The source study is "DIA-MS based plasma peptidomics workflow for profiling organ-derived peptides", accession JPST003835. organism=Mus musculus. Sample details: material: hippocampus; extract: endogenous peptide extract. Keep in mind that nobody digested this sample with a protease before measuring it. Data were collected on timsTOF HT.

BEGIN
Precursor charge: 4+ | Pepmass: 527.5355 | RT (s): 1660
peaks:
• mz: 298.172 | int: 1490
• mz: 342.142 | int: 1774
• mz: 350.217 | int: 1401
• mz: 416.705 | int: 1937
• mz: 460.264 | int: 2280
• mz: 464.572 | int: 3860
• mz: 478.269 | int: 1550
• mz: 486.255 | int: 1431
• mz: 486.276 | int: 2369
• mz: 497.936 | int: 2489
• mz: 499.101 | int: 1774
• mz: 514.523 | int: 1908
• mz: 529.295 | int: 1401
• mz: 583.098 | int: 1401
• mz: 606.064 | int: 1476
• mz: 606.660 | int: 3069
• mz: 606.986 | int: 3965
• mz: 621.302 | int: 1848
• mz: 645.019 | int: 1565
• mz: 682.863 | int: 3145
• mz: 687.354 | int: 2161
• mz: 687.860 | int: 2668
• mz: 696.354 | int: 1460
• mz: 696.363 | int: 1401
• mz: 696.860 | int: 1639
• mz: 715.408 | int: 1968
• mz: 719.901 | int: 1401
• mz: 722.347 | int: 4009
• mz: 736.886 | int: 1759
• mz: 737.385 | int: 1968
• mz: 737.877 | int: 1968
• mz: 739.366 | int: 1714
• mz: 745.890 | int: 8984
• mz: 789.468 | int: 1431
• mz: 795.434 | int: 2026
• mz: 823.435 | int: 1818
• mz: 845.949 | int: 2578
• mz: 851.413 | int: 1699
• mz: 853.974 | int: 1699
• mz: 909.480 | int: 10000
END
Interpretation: SSFKGNTQIYKHVIVDLSA
Confidence: probable
Alternatives: none
PTMs: none
Formula: C95H151N25O29
Calculated mass: 2106.1110 Da
Mass error: +0.9 ppm
Share of listed intensity explained: 52%
Bonds covered: 6 of 18
Protein match: Leucine-rich glioma-inactivated protein 1 (Lgi1, Q9JIA1)
Location: 539-557
Organism: Mus musculus
Precursor neutral mass: 2106.113 Da
Peak labels: HVI internal at 350.22; b_8-H2O++ at 416.71; b_12+++ at 464.57; y_5-H2O at 486.26; b_16+++ at 606.66; b_6 at 621.30; y_17+++ at 645.02; b_12-H2O++ at 687.35; b_12-H2O++ isotope at 687.86; b_12++ at 696.35; b_12++ isotope at 696.86; b_7 at 722.35; b_13-H2O++ at 736.89; b_13-NH3++ at 737.39; b_13++ at 745.89; b_16++ at 909.48